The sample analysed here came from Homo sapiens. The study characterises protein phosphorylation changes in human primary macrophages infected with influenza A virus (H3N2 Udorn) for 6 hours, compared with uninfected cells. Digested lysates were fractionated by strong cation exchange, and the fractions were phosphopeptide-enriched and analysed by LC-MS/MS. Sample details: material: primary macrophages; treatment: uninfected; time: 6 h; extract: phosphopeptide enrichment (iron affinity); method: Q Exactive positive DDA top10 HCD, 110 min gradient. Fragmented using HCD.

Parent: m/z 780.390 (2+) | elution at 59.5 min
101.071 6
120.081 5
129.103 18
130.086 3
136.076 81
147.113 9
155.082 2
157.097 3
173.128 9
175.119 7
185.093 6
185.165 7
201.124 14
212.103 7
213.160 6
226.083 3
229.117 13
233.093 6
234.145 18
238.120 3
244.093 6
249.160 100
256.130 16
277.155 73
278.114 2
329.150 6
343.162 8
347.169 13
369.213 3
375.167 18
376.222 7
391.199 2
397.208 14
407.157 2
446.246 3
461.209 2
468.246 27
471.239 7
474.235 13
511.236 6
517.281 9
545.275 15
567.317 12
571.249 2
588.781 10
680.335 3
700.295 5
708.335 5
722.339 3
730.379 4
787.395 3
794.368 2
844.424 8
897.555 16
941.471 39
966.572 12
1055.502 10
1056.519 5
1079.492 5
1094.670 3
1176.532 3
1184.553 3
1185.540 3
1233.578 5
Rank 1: YLVENPGGYVAYSK
Probability: 0.99
PTMs: none
Chemical formula: C73H106N16O22
Cleavages seen: 12 of 13
Source protein: Transferrin receptor protein 1 (TFRC, P02786)
Protein positions: 211-224
Marked peaks: 129.103 (y1-H2O), 130.086 (y1-NH3), 136.076 (Y immonium), 147.113 (y1), 155.082 (PG internal), 185.165 (LV-CO internal), 201.124 (VE-CO internal), 212.103 (NP internal), 213.160 (LV internal), 226.083 (EN-H2O internal), 229.117 (VE internal), 234.145 (y2), 244.093 (EN internal), 249.160 (a2), 277.155 (b2), 278.114 (GGY internal), 343.162 (VEN internal), 375.167 (PGGY internal), 376.222 (b3), 391.199 (GYVA internal), 397.208 (y3), 468.246 (y4), 471.239 (y9++), 474.235 (PGGYV internal), 545.275 (PGGYVA internal), 567.317 (y5), 730.379 (y6), 787.395 (y7), 844.424 (y8), 941.471 (y9), 1055.502 (y10), 1184.553 (y11)